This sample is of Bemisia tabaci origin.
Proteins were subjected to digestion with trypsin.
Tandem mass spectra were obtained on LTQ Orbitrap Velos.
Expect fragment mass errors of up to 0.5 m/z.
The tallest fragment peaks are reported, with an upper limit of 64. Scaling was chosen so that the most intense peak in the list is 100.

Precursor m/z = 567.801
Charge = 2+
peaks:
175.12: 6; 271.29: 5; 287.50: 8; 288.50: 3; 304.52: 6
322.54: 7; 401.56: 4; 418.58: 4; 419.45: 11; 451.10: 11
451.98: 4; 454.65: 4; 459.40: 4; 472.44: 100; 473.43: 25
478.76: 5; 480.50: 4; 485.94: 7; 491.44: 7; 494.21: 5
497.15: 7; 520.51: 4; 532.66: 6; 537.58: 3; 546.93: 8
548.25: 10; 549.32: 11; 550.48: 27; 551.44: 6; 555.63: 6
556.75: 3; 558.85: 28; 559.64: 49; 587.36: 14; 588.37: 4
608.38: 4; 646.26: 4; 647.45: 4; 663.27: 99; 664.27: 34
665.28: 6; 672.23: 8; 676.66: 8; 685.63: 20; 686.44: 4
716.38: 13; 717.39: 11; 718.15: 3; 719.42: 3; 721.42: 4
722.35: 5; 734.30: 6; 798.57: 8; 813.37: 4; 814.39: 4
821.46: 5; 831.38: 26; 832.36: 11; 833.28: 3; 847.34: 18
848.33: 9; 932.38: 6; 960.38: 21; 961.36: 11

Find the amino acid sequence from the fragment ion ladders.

The precursor is at m/z 567.801, its charge is 2+, and its neutral mass is 1133.587 Da.

Beginning at water plus a proton (19.018), read the y ions from the C-terminus:
y1 175.12: +156.10 = R
y? 472.44: +297.32 = an unassigned stretch
y? 587.36: +114.92 = D
y? 716.38: +129.02 = E
y? 831.38: +115.00 = D
Subtract the last y ion from the whole peptide (MH+): 303.21 = tentatively F + R, or M(+15.99) + R, order unknown

The b-ion series, read from the N-terminus, with a start of 1.007 (one proton):
b? 548.25: +547.24 = an unassigned stretch
b? 663.27: +115.02 = D
b? 734.30: +71.03 = A
b? 847.34: +113.04 = L/I
b? 960.38: +113.04 = L/I
Beyond the last b ion, up to the whole peptide (MH+, less water): 156.20 = R

From these steps alone: (303.21 Da)DEDALLR. Leu and Ile weigh the same, so both are written L.

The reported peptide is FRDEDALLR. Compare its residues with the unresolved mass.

303.21: FR, 303.170 by calculation
Total: 1133.583 Da calculated, 1133.587 Da from the precursor.

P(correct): 0.99
Peak labels: 472.44 = y4, 663.27 = b5, 559.64 = precursor-NH3(2+), 664.27 = b5 M+1, 558.85 = precursor-H2O(2+), 831.38 = y7, 473.43 = y4 M+1, 960.38 = b8, 847.34 = b7, 587.36 = y5, 716.38 = y6, 832.36 = y7 M+1, 961.36 = b8 M+1, 548.25 = b4, 848.33 = b7 M+1, 175.12 = y1, 734.30 = b6, 494.21 = y8(2+), 813.37 = y7-H2O, 646.26 = b5-NH3, 588.37 = y5 M+1